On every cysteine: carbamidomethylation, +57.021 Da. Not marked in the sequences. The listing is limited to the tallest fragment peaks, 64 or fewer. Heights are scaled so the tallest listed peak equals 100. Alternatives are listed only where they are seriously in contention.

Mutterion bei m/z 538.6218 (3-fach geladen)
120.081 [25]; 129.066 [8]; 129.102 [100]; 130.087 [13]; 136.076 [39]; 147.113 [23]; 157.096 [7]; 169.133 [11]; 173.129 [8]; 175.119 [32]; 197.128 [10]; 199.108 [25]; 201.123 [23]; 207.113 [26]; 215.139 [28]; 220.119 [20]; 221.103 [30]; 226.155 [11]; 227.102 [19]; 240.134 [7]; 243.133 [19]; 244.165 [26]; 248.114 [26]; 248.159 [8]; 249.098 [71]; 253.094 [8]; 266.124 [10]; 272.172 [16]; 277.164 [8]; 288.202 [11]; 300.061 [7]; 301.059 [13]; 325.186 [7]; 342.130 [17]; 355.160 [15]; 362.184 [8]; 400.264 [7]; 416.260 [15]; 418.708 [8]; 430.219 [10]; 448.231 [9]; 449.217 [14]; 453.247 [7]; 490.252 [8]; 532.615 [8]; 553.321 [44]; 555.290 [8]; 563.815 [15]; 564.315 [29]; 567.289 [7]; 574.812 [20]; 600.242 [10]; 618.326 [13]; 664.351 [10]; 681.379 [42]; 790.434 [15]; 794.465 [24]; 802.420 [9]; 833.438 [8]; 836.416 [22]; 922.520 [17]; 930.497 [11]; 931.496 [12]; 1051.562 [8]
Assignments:
m/z 175.119: y1
m/z 248.114: b2-18
m/z 249.098: b2-17
m/z 266.124: b2
m/z 277.164: y4^2
m/z 288.202: y2
m/z 355.160: internal PEQ
m/z 362.184: b3-17
m/z 416.260: y3
m/z 448.231: b4-18
m/z 449.217: b4-17
m/z 453.247: y7-17^2
m/z 532.615: p-18^3
m/z 553.321: y4
m/z 574.812: y9^2
m/z 618.326: y10^2
m/z 664.351: y5-17
m/z 681.379: y5
m/z 794.465: y6
m/z 922.520: y7
m/z 1051.562: y8
Leading candidate: QHISPEQIQHQLR
Conf.: very strong
Next best: none in contention
Modified residues: none; Molecular formula: C69H112N24O21; Matched intensity: 36%; Cleavages seen: 11 of 12; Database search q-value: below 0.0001; Protein match: MICAL-like protein 2 (DPMN_036752, A0A9D4MA04); Organism: Dreissena polymorpha; Order not fixed by the main ion series: Q1-H2

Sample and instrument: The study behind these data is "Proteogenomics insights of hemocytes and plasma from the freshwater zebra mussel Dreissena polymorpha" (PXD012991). The sample originates from Dreissena polymorpha. The proteins were cleaved with trypsin. MS/MS acquired on Q Exactive.